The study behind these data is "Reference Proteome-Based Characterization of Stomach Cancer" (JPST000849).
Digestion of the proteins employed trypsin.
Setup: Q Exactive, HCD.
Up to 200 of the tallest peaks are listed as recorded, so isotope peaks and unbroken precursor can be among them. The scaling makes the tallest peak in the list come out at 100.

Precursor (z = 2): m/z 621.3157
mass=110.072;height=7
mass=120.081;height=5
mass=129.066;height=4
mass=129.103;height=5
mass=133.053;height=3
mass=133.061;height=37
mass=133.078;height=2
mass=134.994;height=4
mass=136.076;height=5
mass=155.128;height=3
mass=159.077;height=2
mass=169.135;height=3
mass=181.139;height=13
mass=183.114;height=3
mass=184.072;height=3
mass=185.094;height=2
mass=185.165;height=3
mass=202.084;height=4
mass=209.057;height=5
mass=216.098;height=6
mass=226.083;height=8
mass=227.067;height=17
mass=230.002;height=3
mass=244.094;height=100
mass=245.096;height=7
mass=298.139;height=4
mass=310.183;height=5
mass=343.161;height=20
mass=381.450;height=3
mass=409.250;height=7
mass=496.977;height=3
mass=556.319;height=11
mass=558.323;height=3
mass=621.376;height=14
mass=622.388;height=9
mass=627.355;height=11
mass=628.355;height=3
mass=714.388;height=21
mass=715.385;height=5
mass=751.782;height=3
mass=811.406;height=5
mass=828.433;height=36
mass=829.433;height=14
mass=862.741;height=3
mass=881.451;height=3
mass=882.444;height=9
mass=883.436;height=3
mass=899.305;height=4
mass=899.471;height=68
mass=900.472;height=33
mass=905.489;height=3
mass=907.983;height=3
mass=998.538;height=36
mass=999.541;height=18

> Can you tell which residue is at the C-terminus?
R, that is, arginine.

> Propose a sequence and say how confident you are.
DQVANSAFVER(+6)
ID confidence: 0.99
Alternatives: none

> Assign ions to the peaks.
imm F 120.08; int SA 159.08; y1 181.14; int NS-18 184.07; int NS 202.08; a2 216.10; b2-18 226.08; b2-17 227.07; b2 244.09; b2 isotope 245.10; y2 310.18; b3 343.16; y3 409.25; y4 556.32; y5 627.36; y5 isotope 628.36; y6 714.39; y6 isotope 715.39; y7-17 811.41; y7 828.43; y7 isotope 829.43; y8-18 881.45; y8-17 882.44; y8 899.47; y8 isotope 900.47; y9 998.54; y9 isotope 999.54